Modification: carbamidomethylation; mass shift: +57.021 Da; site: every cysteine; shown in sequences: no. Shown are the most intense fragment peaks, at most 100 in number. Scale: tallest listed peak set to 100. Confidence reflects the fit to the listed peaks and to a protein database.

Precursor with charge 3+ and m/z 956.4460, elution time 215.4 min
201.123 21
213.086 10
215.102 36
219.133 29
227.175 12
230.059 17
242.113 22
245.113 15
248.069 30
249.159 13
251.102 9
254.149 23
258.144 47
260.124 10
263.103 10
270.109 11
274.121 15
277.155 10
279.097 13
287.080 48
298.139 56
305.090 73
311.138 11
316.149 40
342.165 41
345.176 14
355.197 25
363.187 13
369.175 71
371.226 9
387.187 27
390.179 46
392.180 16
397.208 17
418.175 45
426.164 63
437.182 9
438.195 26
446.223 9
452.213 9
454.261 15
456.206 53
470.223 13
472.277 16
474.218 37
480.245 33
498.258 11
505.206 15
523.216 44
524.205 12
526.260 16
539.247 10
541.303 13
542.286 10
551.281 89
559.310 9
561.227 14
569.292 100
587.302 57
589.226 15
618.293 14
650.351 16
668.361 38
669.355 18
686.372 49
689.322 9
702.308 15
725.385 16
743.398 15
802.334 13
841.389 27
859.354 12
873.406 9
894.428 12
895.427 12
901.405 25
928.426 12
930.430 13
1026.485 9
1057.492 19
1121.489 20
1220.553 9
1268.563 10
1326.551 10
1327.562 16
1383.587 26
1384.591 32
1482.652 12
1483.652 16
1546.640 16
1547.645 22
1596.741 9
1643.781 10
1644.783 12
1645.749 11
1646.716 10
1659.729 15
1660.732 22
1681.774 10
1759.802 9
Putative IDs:
- DVTASLVGPDAGKEM[Oxidation]GVYFDYICSGLS (probable, 90%)
Monoisotopic mass: 2866.3041 Da | Error: +4.2 ppm | Matched intensity: 53% | Bonds covered: 11 of 26 | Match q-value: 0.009
Ion assignments: 201.123 = y2-18; 215.102 = b2; 219.133 = y2; 242.113 = internal TAS-18; 254.149 = internal VGP; 258.144 = y3-18; 260.124 = internal TAS; 270.109 = internal GPD; 287.080 = internal CSG-18; 298.139 = b3-18; 305.090 = internal CSG; 316.149 = b3; 345.176 = y4-18; 363.187 = y4; 369.175 = b4-18; 371.226 = internal ASLV; 387.187 = b4; 392.180 = internal DYI; 418.175 = internal ICSG; 426.164 = internal YFD; 437.182 = internal YIC; 446.223 = a5; 456.206 = b5-18; 474.218 = b5; 505.206 = y5-18; 523.216 = y5; 539.247 = internal FDYI; 559.310 = a6; 569.292 = b6-18; 587.302 = b6; 589.226 = internal YFDY; 618.293 = y6-18; 668.361 = b7-18; 686.372 = b7; 725.385 = b8-18; 743.398 = b8; 1643.781 = b17; 1644.783 = b17 isotope

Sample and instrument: Digestion protease: trypsin. MS2 spectra: HCD, acquired on Q Exactive.